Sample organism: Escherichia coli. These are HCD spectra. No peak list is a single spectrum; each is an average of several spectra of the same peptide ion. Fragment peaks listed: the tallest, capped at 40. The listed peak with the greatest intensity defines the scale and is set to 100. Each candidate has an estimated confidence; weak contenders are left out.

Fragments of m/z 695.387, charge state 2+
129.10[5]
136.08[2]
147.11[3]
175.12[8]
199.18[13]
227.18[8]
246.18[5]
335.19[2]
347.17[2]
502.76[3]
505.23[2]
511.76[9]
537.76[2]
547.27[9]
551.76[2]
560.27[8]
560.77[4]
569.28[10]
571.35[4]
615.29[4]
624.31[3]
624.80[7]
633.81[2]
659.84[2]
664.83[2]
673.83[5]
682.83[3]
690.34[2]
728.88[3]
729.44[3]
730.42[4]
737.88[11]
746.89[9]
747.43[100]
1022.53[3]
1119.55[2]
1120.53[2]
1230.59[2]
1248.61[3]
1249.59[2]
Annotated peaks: 147.11 [y1]; 246.18 [y2]; 227.18 [b2]; 129.10 [y1-H2O]; 199.18 [a2]
Peptide call: LIEKM[Oxidation]LEGVDVK
How sure: highly likely
Backbone bonds with an ion: 3 of 11 | Protein: UDP-galactopyranose mutase (glf, P37747) | Location: 197-208 | Organism: Escherichia coli | Order not fixed by the main ion series: E3-D10